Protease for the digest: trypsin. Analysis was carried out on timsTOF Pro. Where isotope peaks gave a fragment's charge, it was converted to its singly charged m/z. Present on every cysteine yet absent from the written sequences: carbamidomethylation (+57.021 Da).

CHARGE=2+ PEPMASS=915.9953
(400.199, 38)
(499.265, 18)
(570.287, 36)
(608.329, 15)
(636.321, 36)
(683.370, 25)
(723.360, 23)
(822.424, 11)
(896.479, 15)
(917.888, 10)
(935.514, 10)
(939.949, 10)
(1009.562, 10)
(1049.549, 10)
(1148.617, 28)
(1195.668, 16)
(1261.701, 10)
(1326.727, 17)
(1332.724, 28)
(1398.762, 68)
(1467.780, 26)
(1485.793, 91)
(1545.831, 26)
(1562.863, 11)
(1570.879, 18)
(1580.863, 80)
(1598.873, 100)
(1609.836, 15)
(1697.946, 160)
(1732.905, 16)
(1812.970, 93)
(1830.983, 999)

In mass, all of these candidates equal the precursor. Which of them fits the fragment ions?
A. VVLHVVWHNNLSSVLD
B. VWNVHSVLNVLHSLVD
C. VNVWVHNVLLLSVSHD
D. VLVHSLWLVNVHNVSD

B, that is, VWNVHSVLNVLHSLVD.

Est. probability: 99%
Identified fragments:
* 400.199 = b3
* 499.265 = b4
* 570.287 = y5
* 608.329 = a5
* 636.321 = b5
* 683.370 = y6
* 723.360 = b6
* 822.424 = b7
* 896.479 = y8
* 935.514 = b8
* 1009.562 = y9
* 1049.549 = b9
* 1148.617 = b10
* 1195.668 = y11
* 1261.701 = b11
* 1332.724 = y12
* 1398.762 = b12
* 1467.780 = b13-H2O
* 1485.793 = b13
* 1545.831 = y14
* 1570.879 = a14
* 1580.863 = b14-H2O
* 1598.873 = b14
* 1697.946 = b15
* 1830.983 = p